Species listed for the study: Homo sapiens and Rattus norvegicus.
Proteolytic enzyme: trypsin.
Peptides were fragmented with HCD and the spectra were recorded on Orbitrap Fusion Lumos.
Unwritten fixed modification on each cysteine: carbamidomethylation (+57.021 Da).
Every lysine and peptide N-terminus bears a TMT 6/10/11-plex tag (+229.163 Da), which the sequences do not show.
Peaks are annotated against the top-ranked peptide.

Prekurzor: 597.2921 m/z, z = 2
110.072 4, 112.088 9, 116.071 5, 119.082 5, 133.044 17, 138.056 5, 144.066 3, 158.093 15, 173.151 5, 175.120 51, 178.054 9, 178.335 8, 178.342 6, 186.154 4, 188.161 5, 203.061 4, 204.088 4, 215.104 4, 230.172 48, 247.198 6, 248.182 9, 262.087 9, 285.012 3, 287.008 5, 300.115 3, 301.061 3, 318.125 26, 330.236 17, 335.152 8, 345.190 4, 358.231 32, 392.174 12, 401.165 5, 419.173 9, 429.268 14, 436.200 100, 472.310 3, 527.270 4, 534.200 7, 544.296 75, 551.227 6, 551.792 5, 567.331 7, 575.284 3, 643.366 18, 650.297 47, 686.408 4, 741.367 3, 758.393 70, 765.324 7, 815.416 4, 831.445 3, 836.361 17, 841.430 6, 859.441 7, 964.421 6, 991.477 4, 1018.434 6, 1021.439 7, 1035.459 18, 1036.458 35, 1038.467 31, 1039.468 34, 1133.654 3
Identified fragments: y1 at 175.12, y2 at 335.15, y3 at 436.20, y4 at 551.23, y5 at 650.30, y6 at 765.32, y7 at 836.36, b1 at 358.23, b2 at 429.27, b3 at 544.30, b4 at 643.37, b5 at 758.39, b6 at 859.44, y1-NH3 at 158.09, y2-NH3 at 318.13, y3-NH3 at 419.17, y4-NH3 at 534.20, b3-NH3 at 527.27, b5-NH3 at 741.37, b6-H2O at 841.43, a1 at 330.24, a6 at 831.45, int DV at 215.10, int TC at 262.09, R-NH3 immonium at 112.09, C(cam) immonium at 133.04, tag ion at 230.17
Potential peptides:
  QADVDTCR - 0.99
Molecular formula: C44[13C]4H81N14[15N]O18S
Monoisotopic mass: 1192.5709 Da
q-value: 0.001
Precursor neutral mass: 1192.570 Da
Order not shown by the fragments: none